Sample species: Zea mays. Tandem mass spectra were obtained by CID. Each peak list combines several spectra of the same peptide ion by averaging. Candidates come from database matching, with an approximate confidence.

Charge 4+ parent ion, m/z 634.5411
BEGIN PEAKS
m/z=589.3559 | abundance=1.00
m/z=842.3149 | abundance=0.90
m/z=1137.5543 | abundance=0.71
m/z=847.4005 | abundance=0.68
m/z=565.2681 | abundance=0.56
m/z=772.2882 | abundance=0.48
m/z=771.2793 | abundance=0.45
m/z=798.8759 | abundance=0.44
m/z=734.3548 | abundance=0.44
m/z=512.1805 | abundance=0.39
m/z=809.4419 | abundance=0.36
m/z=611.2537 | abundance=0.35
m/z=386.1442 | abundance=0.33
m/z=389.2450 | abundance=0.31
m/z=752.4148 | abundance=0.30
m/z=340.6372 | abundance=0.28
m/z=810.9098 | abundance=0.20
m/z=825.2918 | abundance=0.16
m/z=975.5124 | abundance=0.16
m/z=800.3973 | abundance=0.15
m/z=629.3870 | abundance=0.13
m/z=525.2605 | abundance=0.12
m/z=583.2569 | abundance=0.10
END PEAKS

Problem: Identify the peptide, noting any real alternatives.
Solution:
1) C[Carbamidomethyl]DVHVC[Carbamidomethyl]APESDKPAC[Carbamidomethyl]GYSITIR [99%]

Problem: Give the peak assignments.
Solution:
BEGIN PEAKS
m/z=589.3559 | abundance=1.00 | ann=y5
m/z=842.3149 | abundance=0.90 | ann=b7
m/z=1137.5543 | abundance=0.71 | ann=y10
m/z=847.4005 | abundance=0.68 | ann=y15++
m/z=565.2681 | abundance=0.56 | ann=y15+++
m/z=772.2882 | abundance=0.48 | ann=?
m/z=771.2793 | abundance=0.45 | ann=b6
m/z=798.8759 | abundance=0.44 | ann=y14++
m/z=734.3548 | abundance=0.44 | ann=y13++
m/z=512.1805 | abundance=0.39 | ann=b4
m/z=809.4419 | abundance=0.36 | ann=y7
m/z=611.2537 | abundance=0.35 | ann=b5
m/z=386.1442 | abundance=0.33 | ann=b6++
m/z=389.2450 | abundance=0.31 | ann=y3
m/z=752.4148 | abundance=0.30 | ann=y6
m/z=340.6372 | abundance=0.28 | ann=?
m/z=810.9098 | abundance=0.20 | ann=?
m/z=825.2918 | abundance=0.16 | ann=?
m/z=975.5124 | abundance=0.16 | ann=?
m/z=800.3973 | abundance=0.15 | ann=?
m/z=629.3870 | abundance=0.13 | ann=?
m/z=525.2605 | abundance=0.12 | ann=?
m/z=583.2569 | abundance=0.10 | ann=a5
END PEAKS

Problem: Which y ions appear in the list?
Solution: y3, y5, y6, y7, y10, y13, y14 and y15.

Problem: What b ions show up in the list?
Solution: b4, b5, b6 and b7.

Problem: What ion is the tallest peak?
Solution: m/z 589.3559: y5, the last 5 residues (SITIR), charge 1+.

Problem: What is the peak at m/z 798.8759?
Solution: The ion y14++ gives the peak at m/z 798.8759; it corresponds to the last 14 residues (ESDKPACGYSITIR), charge 2+.